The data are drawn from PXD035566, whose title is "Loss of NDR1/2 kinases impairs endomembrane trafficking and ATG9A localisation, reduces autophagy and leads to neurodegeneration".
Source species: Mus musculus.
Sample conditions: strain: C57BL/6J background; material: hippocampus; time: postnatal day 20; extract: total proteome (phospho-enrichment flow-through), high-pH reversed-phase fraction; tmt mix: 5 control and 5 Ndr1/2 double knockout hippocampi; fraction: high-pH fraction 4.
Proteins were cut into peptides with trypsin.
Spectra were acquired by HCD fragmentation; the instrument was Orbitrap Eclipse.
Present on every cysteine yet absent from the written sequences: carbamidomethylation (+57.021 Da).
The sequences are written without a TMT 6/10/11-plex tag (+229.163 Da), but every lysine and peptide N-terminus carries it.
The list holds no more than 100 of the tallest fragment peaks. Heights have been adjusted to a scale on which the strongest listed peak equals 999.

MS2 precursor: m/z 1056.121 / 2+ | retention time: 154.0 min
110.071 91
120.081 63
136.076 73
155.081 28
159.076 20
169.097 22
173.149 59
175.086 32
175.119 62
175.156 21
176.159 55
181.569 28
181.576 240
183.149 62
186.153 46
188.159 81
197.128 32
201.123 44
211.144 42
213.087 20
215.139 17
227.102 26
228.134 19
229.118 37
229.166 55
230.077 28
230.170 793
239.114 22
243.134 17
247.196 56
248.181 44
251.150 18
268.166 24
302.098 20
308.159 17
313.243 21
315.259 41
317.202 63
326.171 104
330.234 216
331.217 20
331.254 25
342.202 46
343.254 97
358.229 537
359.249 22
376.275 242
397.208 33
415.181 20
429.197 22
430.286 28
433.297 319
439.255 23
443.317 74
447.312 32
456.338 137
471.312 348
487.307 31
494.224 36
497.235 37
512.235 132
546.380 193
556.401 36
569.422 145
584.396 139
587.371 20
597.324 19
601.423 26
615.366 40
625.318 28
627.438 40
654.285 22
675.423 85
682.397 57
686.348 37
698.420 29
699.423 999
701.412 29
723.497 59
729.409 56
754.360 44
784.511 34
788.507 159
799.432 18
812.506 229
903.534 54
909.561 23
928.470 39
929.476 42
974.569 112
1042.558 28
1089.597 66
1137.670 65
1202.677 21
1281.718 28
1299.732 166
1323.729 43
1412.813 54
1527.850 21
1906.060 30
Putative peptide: QLLDLPLDADLEIGK [firm]
Mods: only the fixed ones; Elemental formula: C90[13C]8H165N19[15N]2O29; Theoretical neutral mass: 2110.2291 Da; Cleavages seen: 14 of 14; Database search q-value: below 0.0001; From protein: Centromere/kinetochore protein zw10 homolog (Zw10, O54692)
Explained peaks: internal LP-CO = 183.149, internal LD-CO = 201.123, internal LP = 211.144, internal LE-CO = 215.139, internal LD = 229.118, whole tag = 230.170, internal LE = 243.134, internal DAD = 302.098, internal DLP = 326.171, a1 = 330.234, internal LLD = 342.202, b1 = 358.229, y1-NH3 = 359.249, y1 = 376.275, internal PLDA = 397.208, internal LDAD = 415.181, internal ADLE = 429.197, y2 = 433.297, internal LDLP = 439.255, a2 = 443.317, b2 = 471.312, internal PLDAD = 512.235, y3 = 546.380, a3 = 556.401, b3 = 584.396, internal PLDADL = 625.318, y4 = 675.423, b4-NH3 = 682.397, b4 = 699.423, a5 = 784.511, y5 = 788.507, b5 = 812.506, y6 = 903.534, b6 = 909.561, y7 = 974.569, y8 = 1089.597, b8 = 1137.670, y9 = 1202.677, y10-H2O = 1281.718, y10 = 1299.732, b10 = 1323.729, y11 = 1412.813, y12 = 1527.850